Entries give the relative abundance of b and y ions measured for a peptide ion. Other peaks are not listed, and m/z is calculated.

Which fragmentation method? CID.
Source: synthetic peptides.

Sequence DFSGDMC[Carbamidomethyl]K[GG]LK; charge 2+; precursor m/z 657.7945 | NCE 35
260.197 100 y2+
263.103 140 b2+
350.135 100 b3+
397.207 40 y5++
407.156 40 b4+
454.720 80 y6++
483.231 90 y7++
502.335 150 y3+
522.183 120 b5+
526.747 859 y8++
528.200 40 b8++
584.742 100 b9++
600.281 999 y9++
662.365 60 y4+
793.406 330 y5+
813.254 70 b7+
908.433 190 y6+
965.454 400 y7+
1052.486 400 y8+
1055.392 60 b8+
1168.476 180 b9+

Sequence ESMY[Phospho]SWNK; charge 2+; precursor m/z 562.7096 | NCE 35
217.082 30 b2+
261.156 200 y2+
348.122 20 b3+
447.235 220 y3+
454.672 959 y6++
498.188 60 y7++
534.267 999 y4+
591.152 30 b4+
678.184 10 b5+
777.297 659 y5+
864.263 40 b6+
908.337 160 y6+
978.306 40 b7+
995.369 20 y7+

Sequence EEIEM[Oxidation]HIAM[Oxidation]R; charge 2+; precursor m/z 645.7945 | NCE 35
259.092 182 b2+
322.154 91 y2+
372.177 91 b3+
393.191 636 y3+
395.689 182 y6++
460.210 182 y7++
485.221 272 b8++
501.219 91 b4+
506.276 272 y4+
516.752 999 y8++
581.273 818 y9++
785.313 182 b6+
790.370 363 y6+
898.398 363 b7+
919.412 454 y7+
969.435 91 b8+
1032.496 91 y8+

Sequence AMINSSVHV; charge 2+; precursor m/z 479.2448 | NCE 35
203.085 430 b2+
255.145 80 y2+
316.169 210 b3+
354.214 60 y3+
378.206 579 y7++
420.705 420 b8++
430.212 230 b4+
441.246 859 y4+
443.726 140 y8++
517.244 70 b5+
528.278 220 y5+
604.276 10 b6+
642.321 769 y6+
703.344 30 b7+
755.405 999 y7+
840.403 70 b8+

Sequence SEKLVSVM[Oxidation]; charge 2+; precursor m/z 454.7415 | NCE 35
166.053 579 y1+
217.082 100 b2+
265.122 160 y2+
345.177 40 b3+
352.154 709 y3+
372.219 30 b7++
411.225 20 y7++
557.329 999 b5+
564.306 60 y5+
644.361 130 b6+
692.401 240 y6+
743.430 639 b7+

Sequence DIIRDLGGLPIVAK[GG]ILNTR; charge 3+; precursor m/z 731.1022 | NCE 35
276.167 90 y2+
390.210 440 y3+
420.732 20 b8++
429.761 60 y6++
465.280 130 y7++
477.274 40 b9++
498.303 30 b4+
503.294 420 y4+
514.814 130 y8++
525.801 170 b10++
582.343 70 b11++
613.330 50 b5+
616.378 400 y5+
619.883 360 y10++
631.877 60 b12++
667.396 20 b13++
676.425 10 y11++
783.436 40 b7+
788.464 40 b14++
789.988 20 y14++
840.457 140 b8+
845.007 30 b15++
858.516 260 y6+
901.549 100 b16++
925.552 40 y16++
929.553 370 y7+
953.541 999 b9+
958.570 100 b17++
1009.094 10 b18++
1028.621 210 y8+
1050.594 10 b10+
1141.705 30 y9+
1163.678 290 b11+
1238.758 60 y10+
1262.747 180 b12+
1333.784 100 b13+
1351.842 10 y11+

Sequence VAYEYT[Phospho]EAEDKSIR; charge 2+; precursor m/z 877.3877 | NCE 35
288.203 70 y2+
334.176 60 b3+
375.235 300 y3+
409.722 20 y7++
463.219 220 b4+
474.243 10 y8++
503.330 999 y4+
564.750 20 y9++
618.357 440 y5+
626.282 100 b5+
646.282 20 y10++
690.274 20 b11++
747.400 330 y6+
790.332 80 b13++
792.335 889 y12++
818.437 859 y7+
936.339 90 b7+
947.479 689 y8+
1007.376 40 b8+
1128.493 170 y9+
1136.418 60 b9+
1251.445 210 b10+
1291.557 150 y10+
1379.540 30 b11+
1420.599 20 y11+
1466.572 20 b12+
1579.656 20 b13+
1583.662 10 y12+